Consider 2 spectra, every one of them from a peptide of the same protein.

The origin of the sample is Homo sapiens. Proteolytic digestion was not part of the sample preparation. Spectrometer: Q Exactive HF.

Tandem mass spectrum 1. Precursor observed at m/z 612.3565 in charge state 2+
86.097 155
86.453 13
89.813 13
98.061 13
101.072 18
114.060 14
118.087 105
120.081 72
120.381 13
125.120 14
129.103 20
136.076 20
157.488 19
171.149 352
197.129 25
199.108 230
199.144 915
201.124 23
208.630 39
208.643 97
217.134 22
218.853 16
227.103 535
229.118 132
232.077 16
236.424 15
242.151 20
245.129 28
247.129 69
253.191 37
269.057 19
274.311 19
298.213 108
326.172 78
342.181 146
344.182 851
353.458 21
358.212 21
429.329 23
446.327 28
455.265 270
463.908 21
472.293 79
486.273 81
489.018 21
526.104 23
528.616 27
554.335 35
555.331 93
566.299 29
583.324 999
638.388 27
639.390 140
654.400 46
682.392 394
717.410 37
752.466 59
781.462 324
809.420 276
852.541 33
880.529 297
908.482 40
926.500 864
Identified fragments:
583.324  int. PPFLQ
199.144  b2
926.500  y8
344.182  y3
227.103  int. PE
171.149  a2
880.529  b8
455.265  int. PPFL
199.108  int. PE-CO
86.097  immonium L/I
342.181  int. PPF
639.390  b6
229.118  y2-H2O
298.213  b3
118.087  y1
486.273  int. PFLQ
326.172  y3-H2O
120.081  immonium F
247.129  y2
752.466  b7
908.482  y8-H2O
852.541  a8
245.129  int. PF
197.129  int. VP
217.134  int. PF-CO
358.212  int. PFL
242.151  int. LQ
101.072  immonium Q
Match: VVVPPFLQPEV - 0.99

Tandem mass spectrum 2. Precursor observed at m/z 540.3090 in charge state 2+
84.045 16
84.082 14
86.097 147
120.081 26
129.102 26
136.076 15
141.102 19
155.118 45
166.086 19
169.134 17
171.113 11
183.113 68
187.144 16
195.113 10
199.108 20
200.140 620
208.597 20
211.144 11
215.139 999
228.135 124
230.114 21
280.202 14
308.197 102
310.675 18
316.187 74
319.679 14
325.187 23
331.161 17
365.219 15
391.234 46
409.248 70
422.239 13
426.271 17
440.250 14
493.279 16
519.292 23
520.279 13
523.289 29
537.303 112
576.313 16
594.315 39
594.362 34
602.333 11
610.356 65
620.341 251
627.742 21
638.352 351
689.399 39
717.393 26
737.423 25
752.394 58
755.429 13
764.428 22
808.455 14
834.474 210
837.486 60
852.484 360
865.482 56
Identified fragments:
215.139  y2
200.140  a2
852.484  y8
638.352  int. PPLTQT
834.474  y8-H2O
86.097  immonium L/I
228.135  b2
537.303  int. PPLTQ
308.197  int. IPP
316.187  y3
409.248  int. PPLT
837.486  a8
865.482  b8
737.423  y7-H2O
325.187  b3
764.428  b7
230.114  int. TQ
199.108  int. TP
331.161  int. TQT
84.045  immonium Q-NH3
440.250  int. PLTQ
755.429  y7
422.239  b4
211.144  int. IP
171.113  int. TP-CO
195.113  int. PP
Match: NIPPLTQTPV - 0.99

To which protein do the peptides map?
Beta-casein (CSN2, P02666, Bos taurus).

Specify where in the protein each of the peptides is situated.
NIPPLTQTPV (88-97), VVVPPFLQPEV (97-107).

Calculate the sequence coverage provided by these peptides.
9% of the sequence (20 out of 224 residues).